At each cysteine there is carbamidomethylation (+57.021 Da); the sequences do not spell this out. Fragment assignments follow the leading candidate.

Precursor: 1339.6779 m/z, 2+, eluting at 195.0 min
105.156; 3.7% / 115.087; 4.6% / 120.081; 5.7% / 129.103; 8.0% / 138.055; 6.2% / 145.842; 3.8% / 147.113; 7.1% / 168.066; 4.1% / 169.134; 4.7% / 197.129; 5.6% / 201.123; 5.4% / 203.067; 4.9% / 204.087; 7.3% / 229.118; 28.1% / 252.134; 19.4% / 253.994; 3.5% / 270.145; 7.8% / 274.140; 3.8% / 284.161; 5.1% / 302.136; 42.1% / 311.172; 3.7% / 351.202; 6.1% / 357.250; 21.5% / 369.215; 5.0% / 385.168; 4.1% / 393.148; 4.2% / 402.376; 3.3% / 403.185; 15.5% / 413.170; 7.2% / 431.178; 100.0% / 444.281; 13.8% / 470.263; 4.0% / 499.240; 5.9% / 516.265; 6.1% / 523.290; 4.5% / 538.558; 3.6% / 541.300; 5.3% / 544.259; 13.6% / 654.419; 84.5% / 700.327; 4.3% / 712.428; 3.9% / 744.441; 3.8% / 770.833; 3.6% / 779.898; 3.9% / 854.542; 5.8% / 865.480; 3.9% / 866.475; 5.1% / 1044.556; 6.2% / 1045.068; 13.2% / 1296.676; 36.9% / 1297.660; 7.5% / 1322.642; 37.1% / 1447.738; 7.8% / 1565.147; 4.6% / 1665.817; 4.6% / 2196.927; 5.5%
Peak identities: y1 = 147.11, y3 = 357.25, y4 = 444.28, y6 = 654.42, y8 = 854.54, y13 = 1447.74, b2 = 203.07, b3 = 302.14, b4 = 431.18, b5 = 544.26, y1-H2O = 129.10, b4-H2O = 413.17, a3 = 274.14, a4 = 403.19, a5 = 516.27, VP-CO internal = 169.13, VP internal = 197.13, TV internal = 201.12, VE internal = 229.12, PAT-H2O internal = 252.13, PAT internal = 270.15, PATV internal = 369.22, PATVT internal = 470.26, PATVTA internal = 541.30, imm F = 120.08
Proposed peptides:
* SDVEIPATVTAFSFEDDTVPLSPLK (0.90)
Chemical formula: C121H188N26O42; Precursor mass error: +1.4 ppm; Cleavages seen: 10 of 24; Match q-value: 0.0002; Species: Homo sapiens; Order taken from the database: S1-D2, P6-F12, S13-D17, T18-V19, P20-L21, P23-L24

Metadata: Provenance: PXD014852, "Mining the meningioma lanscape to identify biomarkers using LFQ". Derived from Homo sapiens. Experimental condition: material: brain tumor tissue; clinical group: meningioma. The protease used was trypsin. Instrument: Q Exactive; fragmentation: HCD.